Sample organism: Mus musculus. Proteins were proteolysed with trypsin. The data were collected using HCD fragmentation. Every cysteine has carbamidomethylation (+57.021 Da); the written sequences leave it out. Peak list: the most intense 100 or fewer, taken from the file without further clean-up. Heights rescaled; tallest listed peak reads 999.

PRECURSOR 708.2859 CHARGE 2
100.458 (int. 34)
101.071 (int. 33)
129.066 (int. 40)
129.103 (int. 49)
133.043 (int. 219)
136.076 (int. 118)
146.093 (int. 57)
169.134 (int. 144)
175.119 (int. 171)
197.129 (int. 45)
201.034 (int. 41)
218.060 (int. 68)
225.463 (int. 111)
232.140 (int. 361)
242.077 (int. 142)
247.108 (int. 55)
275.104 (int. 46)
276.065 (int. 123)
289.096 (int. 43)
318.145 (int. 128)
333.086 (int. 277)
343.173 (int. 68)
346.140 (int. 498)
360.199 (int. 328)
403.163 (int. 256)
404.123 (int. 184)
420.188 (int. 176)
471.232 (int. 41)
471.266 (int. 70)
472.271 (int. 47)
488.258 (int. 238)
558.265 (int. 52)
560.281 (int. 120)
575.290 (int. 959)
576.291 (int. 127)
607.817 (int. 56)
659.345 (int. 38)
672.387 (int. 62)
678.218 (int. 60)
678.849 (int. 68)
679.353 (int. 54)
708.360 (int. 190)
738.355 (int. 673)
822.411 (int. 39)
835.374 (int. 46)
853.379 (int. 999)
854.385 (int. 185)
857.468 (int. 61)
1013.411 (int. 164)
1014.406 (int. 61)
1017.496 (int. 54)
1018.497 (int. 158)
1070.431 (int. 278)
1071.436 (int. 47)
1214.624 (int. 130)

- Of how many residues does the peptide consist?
  12 residues long.

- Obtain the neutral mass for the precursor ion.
  1414.557 Da. Working: subtract the proton mass 1.00728 from the m/z, then multiply by 2.

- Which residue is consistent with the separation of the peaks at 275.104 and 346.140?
  Here the gap is 71.036, a match for alanine (A) with its residue mass of 71.037.

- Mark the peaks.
  853.379 is y7, 575.290 is y5, 738.355 is y6, 346.140 is b3, 232.140 is y2, 360.199 is y3, 1070.431 is y9, 333.086 is int(GCD), 403.163 is b4, 488.258 is y4, 133.043 is imm(C(cam)), 854.385 is y7 M+1, 404.123 is int(AGCD), 175.119 is y1, 1013.411 is y8, 318.145 is a3, 576.291 is y5 M+1, 276.065 is int(CD), 136.076 is imm(Y), 343.173 is y3-NH3, 218.060 is int(GC), 1014.406 is y8 M+1, 678.218 is b6, 247.108 is a2, 558.265 is y5-NH3, 1071.436 is y9 M+1, 275.104 is b2, 835.374 is y7-H2O, 289.096 is int(AGC), 471.232 is y4-NH3, 129.066 is int(AG), 101.071 is imm(Q)

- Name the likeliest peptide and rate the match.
  [Gln->pyro-Glu]-QYAGCDYSQQGR (prob. 99%)

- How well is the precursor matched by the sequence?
  Calc. m/z 708.2859, error 0.0 ppm.

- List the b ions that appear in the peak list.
  b2, b3, b4 and b6.

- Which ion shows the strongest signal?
  mz=853.379; ion=y7; description=the last 7 residues (DYSQQGR), charge 1+